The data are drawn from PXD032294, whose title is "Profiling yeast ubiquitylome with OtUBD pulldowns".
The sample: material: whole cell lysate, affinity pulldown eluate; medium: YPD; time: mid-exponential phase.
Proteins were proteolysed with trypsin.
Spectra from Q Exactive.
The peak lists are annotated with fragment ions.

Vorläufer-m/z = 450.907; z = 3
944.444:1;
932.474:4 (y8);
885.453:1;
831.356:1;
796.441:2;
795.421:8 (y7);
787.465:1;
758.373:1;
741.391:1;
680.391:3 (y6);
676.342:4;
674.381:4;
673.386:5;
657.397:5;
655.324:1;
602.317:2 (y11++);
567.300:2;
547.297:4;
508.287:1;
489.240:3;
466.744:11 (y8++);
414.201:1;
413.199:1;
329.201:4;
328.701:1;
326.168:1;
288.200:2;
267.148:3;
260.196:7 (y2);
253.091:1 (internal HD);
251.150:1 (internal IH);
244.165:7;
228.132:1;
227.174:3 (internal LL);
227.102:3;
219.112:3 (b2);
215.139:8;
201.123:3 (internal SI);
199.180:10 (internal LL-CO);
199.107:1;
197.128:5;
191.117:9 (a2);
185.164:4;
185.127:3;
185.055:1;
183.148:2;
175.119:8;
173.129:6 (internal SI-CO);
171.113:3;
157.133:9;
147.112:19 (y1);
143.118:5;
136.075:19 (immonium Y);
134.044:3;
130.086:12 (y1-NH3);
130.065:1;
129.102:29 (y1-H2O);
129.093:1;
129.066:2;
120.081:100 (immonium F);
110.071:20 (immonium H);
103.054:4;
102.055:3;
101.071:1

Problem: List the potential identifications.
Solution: FASIHDSGYLLK, probability 99%